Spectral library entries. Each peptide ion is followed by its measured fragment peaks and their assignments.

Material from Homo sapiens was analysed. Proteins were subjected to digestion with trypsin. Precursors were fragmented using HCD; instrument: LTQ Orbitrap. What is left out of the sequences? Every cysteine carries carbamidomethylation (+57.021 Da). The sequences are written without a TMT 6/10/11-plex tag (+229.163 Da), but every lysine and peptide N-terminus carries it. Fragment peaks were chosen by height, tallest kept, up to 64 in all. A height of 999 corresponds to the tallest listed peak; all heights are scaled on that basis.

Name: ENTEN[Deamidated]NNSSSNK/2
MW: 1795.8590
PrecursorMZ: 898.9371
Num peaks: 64
102.055 91 imm(E)
110.071 116
112.050 154
133.061 173
136.062 286
138.055 89
152.057 477
173.511 270
175.157 60
187.071 140
201.087 87
204.087 72
227.067 115
230.171 762 tag ion
240.135 107
244.093 396
258.109 81
312.050 126
330.060 70
331.219 115 a1
358.137 65
359.213 364 b1
376.148 105 internal-NSSS
376.240 67
376.277 357 y1
409.235 68
463.309 79
473.257 182 b2
490.321 153 y2
530.279 89
533.276 68
546.314 67 a3
574.305 121 b3
577.352 130 y3
592.353 72
644.320 200
662.339 62
664.383 130 y4
703.346 237 b4
735.859 75
751.415 341 y5
771.380 64
817.385 88
817.463 257
818.375 511 b5
833.391 157
849.473 61
865.459 219 y6
875.929 77
876.932 180
881.914 93
889.932 359 precursor-H2O++
890.427 999 precursor-NH3++
932.419 218 b6
962.438 115
963.433 129
979.500 371 y7
1046.455 203 b7
1094.526 149 y8
1133.482 63 b8
1162.506 67
1163.511 83
1234.552 62
1421.614 59
Assignment confidence: 0.95

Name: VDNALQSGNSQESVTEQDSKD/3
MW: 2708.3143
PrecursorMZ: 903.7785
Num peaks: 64
173.504 104
173.513 25
175.118 43
216.097 19 internal-QS
230.170 141 tag ion
240.098 19 internal-QE-H2O
258.108 38 internal-QE
259.104 32 internal-SGN
329.238 37 b1
345.140 34 internal-SQE
346.136 20 internal-SGNS
371.719 31
376.275 56
402.244 32
414.160 28
444.264 63 b2
449.256 101
457.167 46
491.301 59 y2
530.349 32
558.306 65 b3
578.334 182 y3
599.306 38
601.348 46 a4
608.310 61
629.344 239 b4
678.354 20
693.361 185 y4
714.433 42 a5
728.351 20
736.859 40
742.428 331 b5
803.481 39
804.397 62 y5-NH3
807.395 84
821.419 130 y5
829.408 44
829.743 112
836.891 76
837.393 93
837.743 92
842.491 43 a6
843.747 34
845.396 39
845.895 999
851.074 64
853.458 31 b6-NH3
854.402 18
854.898 267
859.408 57
870.485 326 b6
884.394 58
894.883 92
922.426 49
932.452 17 y6-H2O
950.460 120 y6
957.520 102 b7
1014.540 45 b8
1051.509 310 y7
1128.589 75 b9
1150.580 41 y8
1215.606 60 b10
1237.612 87 y9
1260.547 37
Assignment confidence: 0.99